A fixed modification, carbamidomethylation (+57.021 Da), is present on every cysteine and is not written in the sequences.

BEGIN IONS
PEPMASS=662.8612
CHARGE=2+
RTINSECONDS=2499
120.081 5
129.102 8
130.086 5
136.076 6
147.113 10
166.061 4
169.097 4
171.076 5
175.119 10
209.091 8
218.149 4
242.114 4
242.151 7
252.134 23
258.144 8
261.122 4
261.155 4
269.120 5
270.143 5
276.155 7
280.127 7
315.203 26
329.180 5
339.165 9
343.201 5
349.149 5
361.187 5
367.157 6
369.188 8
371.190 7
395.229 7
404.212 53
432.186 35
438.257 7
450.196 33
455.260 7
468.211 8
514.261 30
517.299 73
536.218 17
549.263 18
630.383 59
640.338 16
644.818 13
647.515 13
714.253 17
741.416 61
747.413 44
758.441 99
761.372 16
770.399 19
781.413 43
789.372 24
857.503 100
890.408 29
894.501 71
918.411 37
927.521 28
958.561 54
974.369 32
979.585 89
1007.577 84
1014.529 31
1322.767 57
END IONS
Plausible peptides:
1. (-17.03)-QPASTVQILGAEK: firm, 99%
Mods: cyclisation to pyroglutamate on the N-terminus
Error: +3.3 ppm
Share of listed intensity explained: 44%
Backbone bonds with an ion: 10 of 12
Protein match: Nop domain-containing protein (CHLRE_10g441400v5, A0A2K3DAI9)
Protein positions: 310-322
Observed mass: 1323.708 Da
Order taken from the database: Q1-P2, G10-A11
Assignments: 129.102 [y1-H2O]; 130.086 [y1-NH3]; 147.113 [y1]; 169.097 [int(PA)]; 209.091 [b2]; 242.151 [int(QI)]; 252.134 [a3]; 258.144 [y2-H2O]; 276.155 [y2]; 280.127 [b3]; 329.180 [y3-H2O]; 339.165 [a4]; 349.149 [b4-H2O]; 367.157 [b4]; 371.190 [int(LGAE)]; 404.212 [y4]; 450.196 [b5-H2O]; 468.211 [b5]; 517.299 [y5]; 549.263 [b6-H2O]; 630.383 [y6]; 741.416 [y7-NH3]; 758.441 [y7]; 857.503 [y8]; 958.561 [y9]

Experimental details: Source species: Chlamydomonas reinhardtii. The study examines how UV-B exposure changes the proteome of the green alga Chlamydomonas reinhardtii, with attention to photoprotection and light-harvesting complex proteins. Cells were exposed to UV-B or kept under a UV-B-blocking filter, both under dim white light, for 16 h, in three biological replicates each. The sample: material: cells, membrane-enriched pellet; treatment: control (UV-B blocked); time: 16 h; medium: High Salt Medium. Digestion enzyme: trypsin. Acquisition was done on Q Exactive HF.